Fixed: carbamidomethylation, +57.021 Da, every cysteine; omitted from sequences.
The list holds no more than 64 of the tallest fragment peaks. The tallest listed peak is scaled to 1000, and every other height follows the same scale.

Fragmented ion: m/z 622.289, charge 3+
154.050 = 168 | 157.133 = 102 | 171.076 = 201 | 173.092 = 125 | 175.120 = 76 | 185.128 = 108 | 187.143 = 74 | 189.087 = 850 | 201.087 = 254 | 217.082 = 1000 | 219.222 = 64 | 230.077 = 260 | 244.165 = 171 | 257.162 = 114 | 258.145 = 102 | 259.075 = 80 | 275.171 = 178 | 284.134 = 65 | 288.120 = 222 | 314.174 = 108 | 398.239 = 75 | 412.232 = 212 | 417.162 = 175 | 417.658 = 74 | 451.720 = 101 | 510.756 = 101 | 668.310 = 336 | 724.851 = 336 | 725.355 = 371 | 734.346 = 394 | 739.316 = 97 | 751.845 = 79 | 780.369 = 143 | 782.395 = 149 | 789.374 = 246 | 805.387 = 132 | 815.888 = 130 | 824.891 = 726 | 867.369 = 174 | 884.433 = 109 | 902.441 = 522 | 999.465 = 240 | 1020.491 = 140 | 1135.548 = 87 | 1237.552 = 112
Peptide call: SEAELAEDHTCPIHQK
Match confidence: confident
Modified residues: only the fixed ones
Explained intensity: 64%
Bond coverage: 8 of 15
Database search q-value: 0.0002
Annotation:
m/z 157.13: internal-LA-CO
m/z 173.09: internal-EA-CO
m/z 185.13: internal-LA
m/z 189.09: a2
m/z 201.09: internal-EA
m/z 217.08: b2
m/z 257.16: y2-H2O
m/z 258.15: y2-NH3
m/z 275.17: y2
m/z 288.12: b3
m/z 314.17: internal-AEL
m/z 412.23: y3
m/z 417.16: b4
m/z 510.76: y8++
m/z 668.31: y11++
m/z 724.85: y12++
m/z 725.36: y12++ 13C
m/z 780.37: y13-H2O++
m/z 782.40: y6
m/z 789.37: y13++
m/z 815.89: y14-H2O++
m/z 824.89: y14++

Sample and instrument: Organism(s): Aquifex aeolicus. Sample conditions: strain: VF5; material: cells; medium: SME mineral medium with thiosulfate under H2/CO2; time: late exponential phase; extract: total protein extract (5% SDS), S-Trap digestion. Digestion of the proteins employed trypsin. Fragmentation: HCD; instrument: Q Exactive.